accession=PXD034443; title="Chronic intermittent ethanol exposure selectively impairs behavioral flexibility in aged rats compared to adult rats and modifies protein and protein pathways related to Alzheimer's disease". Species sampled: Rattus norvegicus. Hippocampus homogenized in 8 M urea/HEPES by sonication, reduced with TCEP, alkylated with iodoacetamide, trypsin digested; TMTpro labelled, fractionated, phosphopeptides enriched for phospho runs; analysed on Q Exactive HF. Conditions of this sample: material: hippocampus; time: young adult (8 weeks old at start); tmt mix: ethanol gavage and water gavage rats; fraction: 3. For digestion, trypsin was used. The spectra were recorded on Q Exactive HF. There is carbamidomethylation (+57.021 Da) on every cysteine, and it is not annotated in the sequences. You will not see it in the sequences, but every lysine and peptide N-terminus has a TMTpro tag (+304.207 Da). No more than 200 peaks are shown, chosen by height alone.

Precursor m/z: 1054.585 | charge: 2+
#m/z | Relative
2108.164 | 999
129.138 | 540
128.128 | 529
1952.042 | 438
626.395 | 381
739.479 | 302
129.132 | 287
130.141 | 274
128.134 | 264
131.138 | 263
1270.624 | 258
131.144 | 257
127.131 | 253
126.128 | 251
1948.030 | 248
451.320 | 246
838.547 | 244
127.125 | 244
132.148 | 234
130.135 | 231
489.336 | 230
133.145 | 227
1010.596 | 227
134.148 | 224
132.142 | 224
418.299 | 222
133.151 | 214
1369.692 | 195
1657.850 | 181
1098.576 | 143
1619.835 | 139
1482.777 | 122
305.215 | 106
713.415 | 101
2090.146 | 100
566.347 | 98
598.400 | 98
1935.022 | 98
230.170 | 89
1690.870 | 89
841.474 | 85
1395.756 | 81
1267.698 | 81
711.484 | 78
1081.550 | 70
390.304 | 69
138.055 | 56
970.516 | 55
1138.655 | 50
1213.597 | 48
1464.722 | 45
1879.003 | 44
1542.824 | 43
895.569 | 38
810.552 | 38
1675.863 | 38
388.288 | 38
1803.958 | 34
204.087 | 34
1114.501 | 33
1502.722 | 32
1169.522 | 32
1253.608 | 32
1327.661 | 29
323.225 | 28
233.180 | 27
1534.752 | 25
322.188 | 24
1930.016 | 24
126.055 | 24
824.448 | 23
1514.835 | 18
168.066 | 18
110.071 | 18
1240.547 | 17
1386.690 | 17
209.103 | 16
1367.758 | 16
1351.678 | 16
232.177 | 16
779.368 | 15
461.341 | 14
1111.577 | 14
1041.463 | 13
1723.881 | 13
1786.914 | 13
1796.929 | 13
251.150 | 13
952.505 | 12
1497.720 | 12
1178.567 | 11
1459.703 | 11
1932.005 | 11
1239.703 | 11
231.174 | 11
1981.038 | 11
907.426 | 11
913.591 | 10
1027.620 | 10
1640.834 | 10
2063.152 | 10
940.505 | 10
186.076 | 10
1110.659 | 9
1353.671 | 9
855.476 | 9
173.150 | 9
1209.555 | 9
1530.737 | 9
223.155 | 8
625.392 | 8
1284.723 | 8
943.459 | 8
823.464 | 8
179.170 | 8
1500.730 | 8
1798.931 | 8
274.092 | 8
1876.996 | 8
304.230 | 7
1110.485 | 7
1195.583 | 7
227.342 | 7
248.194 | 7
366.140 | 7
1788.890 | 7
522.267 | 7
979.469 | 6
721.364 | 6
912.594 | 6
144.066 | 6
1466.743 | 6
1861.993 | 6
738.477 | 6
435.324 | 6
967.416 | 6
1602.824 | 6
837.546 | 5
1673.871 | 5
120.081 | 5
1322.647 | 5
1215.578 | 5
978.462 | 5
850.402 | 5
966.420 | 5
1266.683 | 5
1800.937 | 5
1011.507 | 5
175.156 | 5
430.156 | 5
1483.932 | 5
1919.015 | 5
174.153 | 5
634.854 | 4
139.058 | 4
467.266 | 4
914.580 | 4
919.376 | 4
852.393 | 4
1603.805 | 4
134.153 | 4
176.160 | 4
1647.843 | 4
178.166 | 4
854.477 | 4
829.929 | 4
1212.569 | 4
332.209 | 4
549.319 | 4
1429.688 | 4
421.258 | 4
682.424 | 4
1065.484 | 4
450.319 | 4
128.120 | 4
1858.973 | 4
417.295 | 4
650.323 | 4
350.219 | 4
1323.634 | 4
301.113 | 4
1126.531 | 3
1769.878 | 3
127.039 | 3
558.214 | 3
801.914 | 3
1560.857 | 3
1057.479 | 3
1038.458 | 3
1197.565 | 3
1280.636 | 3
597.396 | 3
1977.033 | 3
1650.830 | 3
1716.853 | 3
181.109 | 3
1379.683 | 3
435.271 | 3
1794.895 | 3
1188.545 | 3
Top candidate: LAHLVGDQEQFDK, very high, 99%
Monoisotopic mass: 2107.1559 Da; Intensity explained: 82%; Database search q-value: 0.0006; Protein: Aminopeptidase B (Rnpep, O09175); Position in protein: 424-436; Species: Rattus norvegicus; Precursor neutral mass: 2107.155 Da; Peptide ends: one end was not made by the enzyme; Order taken from the database: none
Explained peaks:
* 110.071 = imm(H)
* 120.081 = imm(F)
* 126.128 = reporter ion
* 127.125 = reporter ion
* 127.131 = reporter ion
* 128.128 = reporter ion
* 128.134 = reporter ion
* 129.132 = reporter ion
* 129.138 = reporter ion
* 130.135 = reporter ion
* 130.141 = reporter ion
* 131.138 = reporter ion
* 131.144 = reporter ion
* 132.142 = reporter ion
* 132.148 = reporter ion
* 133.145 = reporter ion
* 133.151 = reporter ion
* 134.148 = reporter ion
* 134.153 = reporter ion
* 181.109 = internal AH-CO
* 209.103 = internal AH
* 223.155 = internal HL-CO
* 251.150 = internal HL
* 301.113 = internal GDQ
* 305.215 = cleaved tag
* 322.188 = internal AHL
* 350.219 = internal HLV
* 390.304 = a1+
* 418.299 = b1+
* 421.258 = internal AHLV
* 430.156 = internal GDQE
* 451.320 = y1+
* 461.341 = a2+
* 489.336 = b2+
* 549.319 = y2-NH3+
* 566.347 = y2+
* 598.400 = a3+
* 626.395 = b3+
* 711.484 = a4+
* 713.415 = y3+
* 739.479 = b4+
* 801.914 = y11-NH3++
* 810.552 = a5+
* 823.464 = y4-H2O+
* 824.448 = y4-NH3+
* 838.547 = b5+
* 841.474 = y4+
* 895.569 = b6+
* 952.505 = y5-H2O+
* 970.516 = y5+
* 1010.596 = b7+
* 1081.550 = y6-NH3+
* 1098.576 = y6+
* 1110.659 = a8+
* 1138.655 = b8+
* 1195.583 = y7-H2O+
* 1213.597 = y7+
* 1239.703 = a9+
* 1253.608 = y8-NH3+
* 1267.698 = b9+
* 1270.624 = y8+
* 1351.678 = y9-H2O+
* 1367.758 = a10+
* 1369.692 = y9+
* 1395.756 = b10+
* 1482.777 = y10+
* 1514.835 = a11+
* 1542.824 = b11+
* 1619.835 = y11+
* 1640.834 = b12-NH3+
* 1657.850 = b12+
* 1690.870 = y12+
* 2108.164 = p+